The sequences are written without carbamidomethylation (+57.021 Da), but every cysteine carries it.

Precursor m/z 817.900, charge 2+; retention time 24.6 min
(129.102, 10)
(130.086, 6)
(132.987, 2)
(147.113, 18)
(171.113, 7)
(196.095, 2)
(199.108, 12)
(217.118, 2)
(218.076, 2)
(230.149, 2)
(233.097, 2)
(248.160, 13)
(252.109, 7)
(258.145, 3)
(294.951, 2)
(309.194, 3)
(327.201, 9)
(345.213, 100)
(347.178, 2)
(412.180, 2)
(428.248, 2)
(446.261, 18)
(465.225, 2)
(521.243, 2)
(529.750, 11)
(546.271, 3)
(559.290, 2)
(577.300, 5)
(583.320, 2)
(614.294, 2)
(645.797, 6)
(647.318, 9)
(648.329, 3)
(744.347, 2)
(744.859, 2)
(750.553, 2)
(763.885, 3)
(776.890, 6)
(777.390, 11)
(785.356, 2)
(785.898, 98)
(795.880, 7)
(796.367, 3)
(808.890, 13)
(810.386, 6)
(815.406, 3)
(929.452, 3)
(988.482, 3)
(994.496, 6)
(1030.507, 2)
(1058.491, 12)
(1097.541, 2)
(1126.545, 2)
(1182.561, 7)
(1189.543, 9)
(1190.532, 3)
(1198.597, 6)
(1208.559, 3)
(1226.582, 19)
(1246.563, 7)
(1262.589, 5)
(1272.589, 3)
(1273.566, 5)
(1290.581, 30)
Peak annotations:
* 147.11 = y1
* 248.16 = y2
* 345.21 = y3
* 446.26 = y4
* 577.30 = y5
* 988.48 = y9
* 546.27 = b4
* 647.32 = b5
* 815.41 = b7
* 929.45 = b8
* 465.23 = b8++
* 1058.49 = b9
* 529.75 = b9++
* 1189.54 = b10
* 1290.58 = b11
* 645.80 = b11++
* 129.10 = y1-H2O
* 130.09 = y1-NH3
* 230.15 = y2-H2O
* 327.20 = y3-H2O
* 428.25 = y4-H2O
* 559.29 = y5-H2O
* 583.32 = b5-CH4SO
* 994.50 = b9-CH4SO
* 1226.58 = b11-CH4SO
* 1262.59 = a11
* 785.90 = prec-CH4SO++
* 808.89 = prec-H2O++
* 171.11 = internal TP-CO
* 199.11 = internal TP
* 233.10 = internal MT
* 412.18 = internal PANE
Interpretation: RLM[Oxidation]ETPANEMTPTK, confident
Formula: C67H115N19O24S2; Calculated monoisotopic mass: 1633.7804 Da; Share of listed intensity explained: 80%; Bond coverage: 9 of 13; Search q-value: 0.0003

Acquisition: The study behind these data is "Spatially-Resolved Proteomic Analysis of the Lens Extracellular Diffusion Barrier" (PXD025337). The sample was prepared from Bos taurus. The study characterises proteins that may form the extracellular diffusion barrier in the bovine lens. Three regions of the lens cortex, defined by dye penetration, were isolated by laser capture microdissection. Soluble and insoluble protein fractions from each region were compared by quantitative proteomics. Experimental condition: material: lens cortex (laser capture microdissected). Proteins were proteolysed with trypsin. Data were collected with HCD fragmentation on Q Exactive Plus.